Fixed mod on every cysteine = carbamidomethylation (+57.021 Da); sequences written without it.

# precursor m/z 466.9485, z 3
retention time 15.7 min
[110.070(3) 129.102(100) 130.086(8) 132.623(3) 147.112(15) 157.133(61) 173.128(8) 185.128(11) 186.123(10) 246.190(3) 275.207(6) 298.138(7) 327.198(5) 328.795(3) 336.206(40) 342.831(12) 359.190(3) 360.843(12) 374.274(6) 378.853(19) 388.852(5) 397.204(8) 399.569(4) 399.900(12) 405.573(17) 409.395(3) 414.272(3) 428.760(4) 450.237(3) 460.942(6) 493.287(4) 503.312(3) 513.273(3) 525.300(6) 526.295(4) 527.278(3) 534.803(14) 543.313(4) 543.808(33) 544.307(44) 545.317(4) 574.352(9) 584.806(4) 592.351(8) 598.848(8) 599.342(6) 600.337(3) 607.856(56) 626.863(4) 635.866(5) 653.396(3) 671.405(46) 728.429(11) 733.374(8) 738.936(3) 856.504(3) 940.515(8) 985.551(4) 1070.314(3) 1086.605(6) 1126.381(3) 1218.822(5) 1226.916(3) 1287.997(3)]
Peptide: AIKTEGKPAEVKK (99%)
Molecular formula: C62H111N17O19; Mass error: -0.4 ppm; Cleavages seen: 11 of 12; Measured neutral mass: 1397.824 Da
Fragment matches: y1-18 129.102; y1-17 130.086; y1 147.112; a2 157.133; b2 185.128; int. GK 186.123; y2 275.207; int. PAE 298.138; y6-18^2 327.198; y6^2 336.206; int. KTE 359.190; y3 374.274; int. PAEV 397.204; y11^3 405.573; b4 414.272; y8^2 428.760; precursor-18^3 460.942; y9^2 493.287; y4 503.312; b5-18 525.300; y10-18^2 534.803; b5 543.313; y10^2 543.808; y10^2 iso1 544.307; y5 574.352; y11-18^2 598.848; y11-17^2 599.342; b6 600.337; y11^2 607.856; b12^2 626.863; y6-18 653.396; y6 671.405; b7 728.429; y9 985.551; y10 1086.605

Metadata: organism=Homo sapiens. Spectra were acquired by HCD fragmentation.